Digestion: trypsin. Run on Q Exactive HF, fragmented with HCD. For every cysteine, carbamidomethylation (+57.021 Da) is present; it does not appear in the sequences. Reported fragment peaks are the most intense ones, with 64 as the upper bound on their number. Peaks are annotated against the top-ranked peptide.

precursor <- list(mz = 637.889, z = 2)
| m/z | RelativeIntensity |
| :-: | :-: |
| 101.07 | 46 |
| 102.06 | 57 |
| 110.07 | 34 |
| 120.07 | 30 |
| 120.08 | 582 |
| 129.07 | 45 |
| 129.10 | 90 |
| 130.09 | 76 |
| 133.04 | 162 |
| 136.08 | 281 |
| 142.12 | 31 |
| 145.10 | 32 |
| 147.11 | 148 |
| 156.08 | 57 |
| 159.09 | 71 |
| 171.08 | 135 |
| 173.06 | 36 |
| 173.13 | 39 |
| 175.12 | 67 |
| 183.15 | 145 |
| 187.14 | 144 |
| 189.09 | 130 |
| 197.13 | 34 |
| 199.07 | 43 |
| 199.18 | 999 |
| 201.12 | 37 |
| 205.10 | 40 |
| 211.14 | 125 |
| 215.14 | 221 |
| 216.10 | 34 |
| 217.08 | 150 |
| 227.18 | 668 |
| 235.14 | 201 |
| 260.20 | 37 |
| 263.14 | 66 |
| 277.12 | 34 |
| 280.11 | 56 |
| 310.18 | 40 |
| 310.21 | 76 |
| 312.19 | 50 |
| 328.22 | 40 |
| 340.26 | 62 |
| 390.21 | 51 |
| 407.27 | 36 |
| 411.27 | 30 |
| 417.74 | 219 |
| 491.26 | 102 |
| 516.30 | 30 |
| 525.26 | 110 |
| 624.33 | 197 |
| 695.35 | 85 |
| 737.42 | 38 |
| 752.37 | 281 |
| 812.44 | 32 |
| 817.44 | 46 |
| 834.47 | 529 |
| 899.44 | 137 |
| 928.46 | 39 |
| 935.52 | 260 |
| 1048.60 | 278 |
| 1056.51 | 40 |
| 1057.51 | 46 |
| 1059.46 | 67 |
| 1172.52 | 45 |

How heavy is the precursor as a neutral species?
Take the m/z, subtract 1.00728, multiply what remains by 2, and you get 1273.763 Da.

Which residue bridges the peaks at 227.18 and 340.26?
Observed 113.08, residue mass 113.08, matched to leucine or isoleucine (L/I).

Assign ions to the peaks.
- y1, 147.11
- y2, 310.18
- y5, 624.33
- y6, 737.42
- y7, 834.47
- y7^2+, 417.74
- y8, 935.52
- y9, 1048.60
- b2, 227.18
- b3, 340.26
- y1-H2O, 129.10
- y1-NH3, 130.09
- y7-NH3, 817.44
- a2, 199.18
- int(PI-CO), 183.15
- int(IT-CO), 187.14
- int(IT-H2O), 197.13
- int(PI), 211.14
- int(IT), 215.14
- int(NT), 216.10
- int(PIV), 310.21
- int(ITP), 312.19
- int(IIT), 328.22
- immonium Y, 136.08

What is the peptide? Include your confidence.
LIITPIVNTYK [high]

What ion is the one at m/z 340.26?
The ion observed at m/z 340.26 is b3. It represents the first 3 residues (LII), charge 1+.

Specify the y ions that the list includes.
y1, y2, y5, y6, y7, y8 and y9.